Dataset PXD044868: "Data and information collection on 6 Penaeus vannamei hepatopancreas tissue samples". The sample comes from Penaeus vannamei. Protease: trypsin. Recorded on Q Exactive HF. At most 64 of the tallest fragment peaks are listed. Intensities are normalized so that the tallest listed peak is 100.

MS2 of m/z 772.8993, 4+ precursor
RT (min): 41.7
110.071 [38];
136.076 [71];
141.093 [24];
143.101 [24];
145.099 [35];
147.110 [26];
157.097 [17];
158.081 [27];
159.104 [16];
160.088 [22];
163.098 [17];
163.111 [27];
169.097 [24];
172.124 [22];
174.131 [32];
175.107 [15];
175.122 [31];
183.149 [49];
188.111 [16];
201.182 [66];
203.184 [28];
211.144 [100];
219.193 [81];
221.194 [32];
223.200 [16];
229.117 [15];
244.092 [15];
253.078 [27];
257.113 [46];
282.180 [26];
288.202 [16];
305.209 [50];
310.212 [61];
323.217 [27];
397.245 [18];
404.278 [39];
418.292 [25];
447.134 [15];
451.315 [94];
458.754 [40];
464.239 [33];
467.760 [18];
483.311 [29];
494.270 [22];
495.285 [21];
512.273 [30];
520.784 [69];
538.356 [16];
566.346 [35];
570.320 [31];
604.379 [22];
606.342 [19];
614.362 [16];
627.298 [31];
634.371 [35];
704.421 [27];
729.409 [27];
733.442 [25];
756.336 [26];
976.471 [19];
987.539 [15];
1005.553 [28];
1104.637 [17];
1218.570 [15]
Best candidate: (itraq8)-VTEVNSAVEDQPALINQSC(cam)YDK(itraq8) (90%)
Mods: an iTRAQ 8-plex tag on the N-terminus, carbamidomethylation on C19 and an iTRAQ 8-plex tag on K22; Calculated monoisotopic mass: 3087.5644 Da; Precursor mass error: +1.2 ppm; Explained intensity: 21%; Cleavages seen: 9 of 21; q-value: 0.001; Protein match: Glycine cleavage system H protein, mitochondrial (C7M84_010387, A0A423T425); Position in protein: 59-80; Protein's organism: Penaeus vannamei; Observed mass: 3087.568 Da
Explained peaks: 451.315 y1; 136.076 imm(Y); 404.278 b1; 566.346 y2; 634.371 b3; 1005.553 b7; 729.409 y3; 282.180 int(PAL); 733.442 b4; 976.471 y5; 1218.570 y7; 987.539 b7-18